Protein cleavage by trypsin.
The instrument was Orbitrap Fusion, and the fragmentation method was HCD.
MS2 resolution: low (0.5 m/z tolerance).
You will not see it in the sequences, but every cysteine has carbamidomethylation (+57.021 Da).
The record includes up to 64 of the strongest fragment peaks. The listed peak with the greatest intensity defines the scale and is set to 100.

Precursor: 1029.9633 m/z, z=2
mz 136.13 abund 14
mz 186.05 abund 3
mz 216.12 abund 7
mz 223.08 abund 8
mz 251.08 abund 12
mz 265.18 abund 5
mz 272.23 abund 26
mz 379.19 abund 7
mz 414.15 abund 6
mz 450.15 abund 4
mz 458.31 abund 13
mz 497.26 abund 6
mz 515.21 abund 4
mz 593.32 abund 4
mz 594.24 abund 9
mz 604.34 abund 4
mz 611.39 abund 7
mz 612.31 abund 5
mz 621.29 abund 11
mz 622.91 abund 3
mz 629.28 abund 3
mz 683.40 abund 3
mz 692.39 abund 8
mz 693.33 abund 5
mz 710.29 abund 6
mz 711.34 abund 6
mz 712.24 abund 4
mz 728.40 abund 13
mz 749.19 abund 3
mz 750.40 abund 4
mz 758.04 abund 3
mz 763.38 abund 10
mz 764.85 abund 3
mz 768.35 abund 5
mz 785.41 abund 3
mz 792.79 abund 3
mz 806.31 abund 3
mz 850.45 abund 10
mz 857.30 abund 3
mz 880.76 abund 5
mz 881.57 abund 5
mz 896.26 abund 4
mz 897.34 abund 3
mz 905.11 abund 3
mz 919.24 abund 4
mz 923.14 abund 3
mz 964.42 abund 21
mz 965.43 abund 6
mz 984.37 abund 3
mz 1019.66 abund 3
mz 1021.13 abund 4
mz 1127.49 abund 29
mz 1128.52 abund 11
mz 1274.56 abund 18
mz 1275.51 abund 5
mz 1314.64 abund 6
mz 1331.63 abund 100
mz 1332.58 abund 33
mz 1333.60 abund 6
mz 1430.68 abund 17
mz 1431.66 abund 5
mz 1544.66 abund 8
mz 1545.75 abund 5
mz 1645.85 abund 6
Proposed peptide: SYYTNVGFYNSAAYGEPR
Chance of being right: 99%
Lower-ranked matches: n/a
Modifications: none | Calculated monoisotopic mass: 2057.9119 Da | Mass error: +0.1 ppm | Measured neutral mass: 2057.912 Da | Order taken from the database: S1-Y2, G15-E16, P17-R18
Fragment annotation: {"immonium Y": 136.13, "a2": 223.08, "b2": 251.08, "y2": 272.23, "b3": 414.15, "y4": 458.31, "b4-H2O": 497.26, "b4": 515.21, "y5-NH3": 604.34, "b5-H2O": 611.39, "y5": 621.29, "b5": 629.28, "y6": 692.39, "y6 13C": 693.33, "b6-H2O": 710.29, "b6": 728.40, "y7": 763.38, "b7-NH3": 768.35, "b7": 785.41, "y8": 850.45, "y16++": 905.11, "y9": 964.42, "y9 13C": 965.43, "p-H2O++": 1021.13, "y10": 1127.49, "y10 13C": 1128.52, "y11": 1274.56, "y11 13C": 1275.51, "y12-NH3": 1314.64, "y12": 1331.63, "y12 13C": 1332.58, "y13": 1430.68, "y13 13C": 1431.66, "y14": 1544.66, "y14 13C": 1545.75, "y15": 1645.85}